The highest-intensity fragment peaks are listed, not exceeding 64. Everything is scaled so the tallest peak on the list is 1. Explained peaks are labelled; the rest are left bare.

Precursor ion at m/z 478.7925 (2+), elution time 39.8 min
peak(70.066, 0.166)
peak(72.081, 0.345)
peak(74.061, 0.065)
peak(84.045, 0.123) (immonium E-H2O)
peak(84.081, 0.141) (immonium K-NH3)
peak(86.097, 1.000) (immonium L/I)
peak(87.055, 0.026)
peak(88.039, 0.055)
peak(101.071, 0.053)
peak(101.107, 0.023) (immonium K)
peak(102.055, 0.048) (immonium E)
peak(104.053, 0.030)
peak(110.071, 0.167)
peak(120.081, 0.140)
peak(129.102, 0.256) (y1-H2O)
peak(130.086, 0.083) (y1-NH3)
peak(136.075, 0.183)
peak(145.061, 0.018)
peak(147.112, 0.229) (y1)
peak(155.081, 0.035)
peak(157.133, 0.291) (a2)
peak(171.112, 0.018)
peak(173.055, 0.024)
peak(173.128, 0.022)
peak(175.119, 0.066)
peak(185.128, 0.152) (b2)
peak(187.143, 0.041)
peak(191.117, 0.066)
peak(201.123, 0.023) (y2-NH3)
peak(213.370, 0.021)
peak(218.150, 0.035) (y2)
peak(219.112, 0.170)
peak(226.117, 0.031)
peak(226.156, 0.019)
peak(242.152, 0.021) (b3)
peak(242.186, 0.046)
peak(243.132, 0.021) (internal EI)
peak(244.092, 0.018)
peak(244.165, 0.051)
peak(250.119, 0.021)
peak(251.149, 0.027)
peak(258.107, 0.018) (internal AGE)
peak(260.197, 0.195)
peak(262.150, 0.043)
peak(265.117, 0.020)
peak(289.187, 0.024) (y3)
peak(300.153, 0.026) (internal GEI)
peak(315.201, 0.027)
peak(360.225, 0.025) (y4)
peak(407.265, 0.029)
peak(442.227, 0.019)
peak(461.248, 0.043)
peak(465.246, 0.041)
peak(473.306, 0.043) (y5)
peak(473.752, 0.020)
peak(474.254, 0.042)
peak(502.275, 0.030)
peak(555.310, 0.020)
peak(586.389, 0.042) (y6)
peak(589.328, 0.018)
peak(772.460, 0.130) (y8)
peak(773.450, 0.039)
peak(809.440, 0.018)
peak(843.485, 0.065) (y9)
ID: LAGEILAAAK (0.99)
Mods: none | Molecular formula: C43H77N11O13 | Calculated mass: 955.5702 Da | Intensity explained: 53% | Cleavages seen: 9 of 9 | Protein: Small ribosomal subunit protein uS7 (rpsG, A0A1H4N8S9) | Location: 122-131 | Observed mass: 955.570 Da | Residues whose order the peaks leave open: none

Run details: The biological source of the sample is Maribacter sp. MAR_2009_72. Recorded for this sample: strain: MAR_2009_72 (DSM 29384); material: cells; medium: HaHa_100V with 0.3 g/L casamino acids; treatment: galactose; dose: 2 g/L; time: harvest at OD600 0.25. Digestion was done with trypsin. Precursors were fragmented using HCD; instrument: Q Exactive HF.